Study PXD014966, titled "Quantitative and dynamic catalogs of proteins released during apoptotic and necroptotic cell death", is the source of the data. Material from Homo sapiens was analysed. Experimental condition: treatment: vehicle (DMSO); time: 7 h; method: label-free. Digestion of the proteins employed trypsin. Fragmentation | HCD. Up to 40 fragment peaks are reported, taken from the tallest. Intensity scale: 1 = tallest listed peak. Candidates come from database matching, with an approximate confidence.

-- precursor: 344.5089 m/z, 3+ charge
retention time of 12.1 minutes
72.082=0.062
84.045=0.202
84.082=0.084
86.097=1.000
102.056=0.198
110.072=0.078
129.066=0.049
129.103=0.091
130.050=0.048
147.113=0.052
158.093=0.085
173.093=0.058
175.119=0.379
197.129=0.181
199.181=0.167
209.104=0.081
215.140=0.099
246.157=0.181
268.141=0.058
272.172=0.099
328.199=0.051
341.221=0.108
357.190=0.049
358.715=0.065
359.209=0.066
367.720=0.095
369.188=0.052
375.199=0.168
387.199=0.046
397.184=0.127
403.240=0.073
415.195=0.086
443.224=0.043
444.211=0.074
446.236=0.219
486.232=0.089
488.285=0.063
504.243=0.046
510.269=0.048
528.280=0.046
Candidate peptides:
  ERELEEAR	almost certain, 99%
PTMs: none | Calculated monoisotopic mass: 1030.5043 Da | Share of listed intensity explained: 59% | Backbone bonds with an ion: 5 of 7 | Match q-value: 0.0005 | Measured neutral mass: 1030.505 Da | Order taken from the database: E1-E3
Peak assignments: 84.045 [immonium E-H2O]; 86.097 [immonium L/I]; 102.056 [a1]; 158.093 [y1-NH3]; 175.119 [y1]; 246.157 [y2]; 268.141 [b2-H2O]; 357.190 [y3-H2O]; 375.199 [y3]; 387.199 [a3]; 397.184 [b3-H2O]; 415.195 [b3]; 443.224 [y7-NH3 2+]; 486.232 [y4-H2O]; 504.243 [y4]; 510.269 [b4-H2O]; 528.280 [b4]